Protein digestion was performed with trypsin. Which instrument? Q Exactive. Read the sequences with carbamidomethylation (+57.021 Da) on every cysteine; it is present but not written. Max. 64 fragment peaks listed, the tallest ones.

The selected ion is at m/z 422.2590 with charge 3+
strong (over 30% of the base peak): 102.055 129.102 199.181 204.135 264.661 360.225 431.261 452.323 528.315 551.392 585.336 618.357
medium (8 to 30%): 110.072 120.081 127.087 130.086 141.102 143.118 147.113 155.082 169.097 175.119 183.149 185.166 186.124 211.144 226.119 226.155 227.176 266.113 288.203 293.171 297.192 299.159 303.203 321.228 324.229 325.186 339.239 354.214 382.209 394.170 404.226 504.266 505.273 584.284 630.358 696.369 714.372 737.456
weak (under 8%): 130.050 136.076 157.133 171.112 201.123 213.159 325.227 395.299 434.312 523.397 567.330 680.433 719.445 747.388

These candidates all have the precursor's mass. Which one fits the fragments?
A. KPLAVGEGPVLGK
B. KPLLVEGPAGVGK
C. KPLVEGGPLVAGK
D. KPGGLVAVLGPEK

KPLLVEGPAGVGK, option B.

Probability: 99%
Interpreted peaks: {"147.11": "y1", "204.14": "y2", "303.20": "y3", "360.23": "y4", "431.26": "y5", "528.32": "y6", "264.66": "y6(2+)", "585.34": "y7", "293.17": "y7(2+)", "714.37": "y8", "226.16": "b2", "339.24": "b3", "452.32": "b4", "551.39": "b5", "680.43": "b6", "737.46": "b7", "129.10": "y1-H2O", "130.09": "y1-NH3", "186.12": "y2-H2O", "696.37": "y8-H2O", "321.23": "b3-H2O", "434.31": "b4-H2O", "719.45": "b7-H2O", "523.40": "a5", "127.09": "internal-GP-CO", "141.10": "internal-PA-CO", "155.08": "internal-GP", "169.10": "internal-PA", "183.15": "internal-PL-CO", "185.17": "internal-LV-CO", "199.18": "internal-LL-CO", "211.14": "internal-PL", "213.16": "internal-LV", "226.12": "internal-GPA", "227.18": "internal-LL", "324.23": "internal-PLL", "325.19": "internal-PAGV", "382.21": "internal-PAGVG", "102.06": "E immonium"}